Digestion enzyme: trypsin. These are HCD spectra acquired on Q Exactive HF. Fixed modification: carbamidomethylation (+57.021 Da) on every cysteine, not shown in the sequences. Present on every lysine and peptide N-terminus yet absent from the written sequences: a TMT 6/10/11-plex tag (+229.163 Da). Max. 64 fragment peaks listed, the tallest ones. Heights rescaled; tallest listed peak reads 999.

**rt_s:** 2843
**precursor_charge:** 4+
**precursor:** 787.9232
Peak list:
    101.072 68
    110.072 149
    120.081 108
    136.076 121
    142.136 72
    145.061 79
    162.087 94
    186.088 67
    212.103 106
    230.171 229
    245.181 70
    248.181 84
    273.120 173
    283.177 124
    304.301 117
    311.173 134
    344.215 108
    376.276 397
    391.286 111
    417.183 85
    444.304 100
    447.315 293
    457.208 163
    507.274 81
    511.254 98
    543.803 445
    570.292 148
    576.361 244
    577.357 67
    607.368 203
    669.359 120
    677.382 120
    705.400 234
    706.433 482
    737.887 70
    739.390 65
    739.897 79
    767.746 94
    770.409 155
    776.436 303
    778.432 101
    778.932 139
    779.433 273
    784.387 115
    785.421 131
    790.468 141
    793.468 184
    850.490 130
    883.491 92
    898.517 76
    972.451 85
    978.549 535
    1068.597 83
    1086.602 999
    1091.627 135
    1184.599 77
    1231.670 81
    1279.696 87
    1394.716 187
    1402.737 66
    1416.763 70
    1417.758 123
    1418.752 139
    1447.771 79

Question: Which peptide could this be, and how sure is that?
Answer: TIYVSGQIGMDPSSGQLVPGGVAEEAK
Est. probability: 0.99

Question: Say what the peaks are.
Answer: 101.072 [immonium Q]; 136.076 [immonium Y]; 145.061 [internal-SG]; 186.088 [internal-GQ]; 212.103 [internal-PGG]; 230.171 [intact tag]; 273.120 [internal-SGQ]; 311.173 [internal-VPGG]; 376.276 [y1]; 417.183 [internal-IGMD]; 444.304 [b2]; 447.315 [y2]; 457.208 [internal-PSSGQ]; 511.254 [internal-PGGVAE]; 543.803 [y9^2]; 570.292 [internal-PSSGQL]; 576.361 [y3]; 607.368 [b3]; 705.400 [y4]; 706.433 [b4]; 776.436 [y5]; 793.468 [b5]; 850.490 [b6]; 978.549 [b7]; 1068.597 [y9-H2O]; 1086.602 [y9]; 1091.627 [b8]; 1279.696 [b10]; 1394.716 [b11]

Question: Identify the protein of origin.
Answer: 2-iminobutanoate/2-iminopropanoate deaminase (Rida, P52759), residues 30 to 56 (other genes whose proteins hold it: 1).

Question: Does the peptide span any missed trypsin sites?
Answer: Missed sites: 0.

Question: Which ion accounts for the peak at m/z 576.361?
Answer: m/z 576.361 is y3: the last 3 residues (EAK), charge 1+.